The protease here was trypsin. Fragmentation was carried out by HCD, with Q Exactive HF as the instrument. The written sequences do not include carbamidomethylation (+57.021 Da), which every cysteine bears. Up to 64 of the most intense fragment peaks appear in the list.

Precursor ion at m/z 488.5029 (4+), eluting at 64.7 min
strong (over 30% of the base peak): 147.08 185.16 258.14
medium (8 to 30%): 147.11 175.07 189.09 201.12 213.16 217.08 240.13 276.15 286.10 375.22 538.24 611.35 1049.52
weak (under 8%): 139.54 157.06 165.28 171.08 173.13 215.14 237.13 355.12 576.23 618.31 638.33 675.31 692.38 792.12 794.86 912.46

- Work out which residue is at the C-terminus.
  The residue is lysine (K).

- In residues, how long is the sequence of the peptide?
  17 residues.

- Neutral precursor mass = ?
  Computed: 1949.982 Da. Method: (m/z − 1.00728) × 4.

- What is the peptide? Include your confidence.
  1. VLSSSEISVHWDHVVEK, confident

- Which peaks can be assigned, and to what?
  - a2, 185.16
- internal SS-CO, 147.08
- y2-H2O, 258.14
- y3, 375.22
- y1, 147.11
- y8, 1049.52
- y2, 276.15
- internal SS, 175.07
- internal SE, 217.08
- y5, 611.35
- internal LS, 201.12
- b2, 213.16
- internal VHWD, 538.24
- internal SE-CO, 189.09
- y7, 912.46
- y10^2+, 618.31
- internal HWDH, 576.23
- internal SS-H2O, 157.06
- internal VH, 237.13
- internal LS-CO, 173.13

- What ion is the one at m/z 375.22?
  The m/z 375.22 peak is y3, meaning the last 3 residues (VEK), charge 1+.